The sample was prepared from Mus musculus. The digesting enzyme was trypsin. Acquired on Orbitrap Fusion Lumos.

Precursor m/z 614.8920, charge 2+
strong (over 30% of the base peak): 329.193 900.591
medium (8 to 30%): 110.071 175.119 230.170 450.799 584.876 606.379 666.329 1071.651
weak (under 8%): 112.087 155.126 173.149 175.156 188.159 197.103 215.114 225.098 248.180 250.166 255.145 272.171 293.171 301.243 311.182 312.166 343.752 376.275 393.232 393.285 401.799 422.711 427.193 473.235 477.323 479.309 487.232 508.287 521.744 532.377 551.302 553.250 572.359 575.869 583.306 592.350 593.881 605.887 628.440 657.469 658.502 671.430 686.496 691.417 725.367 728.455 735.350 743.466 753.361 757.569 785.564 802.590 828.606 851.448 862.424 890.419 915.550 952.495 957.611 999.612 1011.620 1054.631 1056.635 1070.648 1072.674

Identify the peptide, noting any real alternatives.
(tmt)-VK(tmt)VDGPR
Certainty: 0.90
Not ruled out: nothing close

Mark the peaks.
329.193 y3 | 900.591 b4 | 230.170 whole tag | 606.379 precursor-NH3^2+ | 450.799 b4^2+ | 175.119 y1 | 686.496 b2 | 312.166 y3-NH3 | 785.564 b3 | 301.243 a1 | 605.887 precursor-H2O^2+ | 479.309 b5^2+ | 572.359 int K(tmt)VD | 757.569 a3 | 272.171 y2 | 957.611 b5 | 311.182 y3-H2O | 255.145 y2-NH3 | 658.502 a2 | 112.087 Imm-R-NH3 | 427.193 y4-NH3

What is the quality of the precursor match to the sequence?
Using the theoretical m/z of 614.8925, one obtains an error of -0.9 ppm.